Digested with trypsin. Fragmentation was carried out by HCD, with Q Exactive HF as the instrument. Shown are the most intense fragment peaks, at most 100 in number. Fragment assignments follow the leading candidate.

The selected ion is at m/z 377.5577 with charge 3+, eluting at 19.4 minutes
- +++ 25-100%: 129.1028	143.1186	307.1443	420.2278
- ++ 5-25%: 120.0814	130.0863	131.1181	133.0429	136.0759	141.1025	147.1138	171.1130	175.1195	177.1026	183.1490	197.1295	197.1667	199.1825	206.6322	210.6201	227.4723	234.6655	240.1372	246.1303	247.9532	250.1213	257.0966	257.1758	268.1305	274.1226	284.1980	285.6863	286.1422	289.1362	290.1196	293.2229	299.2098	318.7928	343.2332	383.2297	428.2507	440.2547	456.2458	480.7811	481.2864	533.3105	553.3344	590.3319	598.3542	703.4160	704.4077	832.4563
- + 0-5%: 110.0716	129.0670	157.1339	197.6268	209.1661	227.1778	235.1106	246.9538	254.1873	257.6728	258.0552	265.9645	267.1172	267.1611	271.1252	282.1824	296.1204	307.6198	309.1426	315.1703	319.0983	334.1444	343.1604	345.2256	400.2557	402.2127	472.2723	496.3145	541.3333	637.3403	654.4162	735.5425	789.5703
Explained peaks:
m/z 129.10: y(1)-H2O
m/z 130.09: y(1)-NH3
m/z 133.04: immonium C(cam)
m/z 141.10: b(2)-H2O^2
m/z 143.12: a(1)
m/z 147.11: y(1)
m/z 171.11: b(1)
m/z 199.18: internal-LL-CO
m/z 210.62: y(3)^2
m/z 227.18: internal-LL
m/z 267.16: y(4)^2
m/z 274.12: internal-LC[Carbamidomethyl]
m/z 282.18: b(2)-NH3
m/z 284.20: internal-LGL
m/z 290.12: y(2)-NH3
m/z 299.21: b(2)
m/z 307.14: y(2)
m/z 400.26: a(3)
m/z 420.23: y(3)
m/z 428.25: b(3)
m/z 472.27: y(8)-NH3^2
m/z 480.78: y(8)^2
m/z 481.29: y(8)^2+i
m/z 533.31: y(4)
m/z 541.33: b(4)
m/z 590.33: y(5)
m/z 598.35: b(5)
m/z 703.42: y(6)
m/z 832.46: y(7)
Assignment: [Carbamidomethyl]-LKELGLLC[Carbamidomethyl]K
Confidence: 90%
Modified residues: carbamidomethylation on the N-terminus and carbamidomethylation on C8 | Precursor error: -1.5 ppm | Bond coverage: 8 of 8 | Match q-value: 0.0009 | Order not fixed by the main ion series: none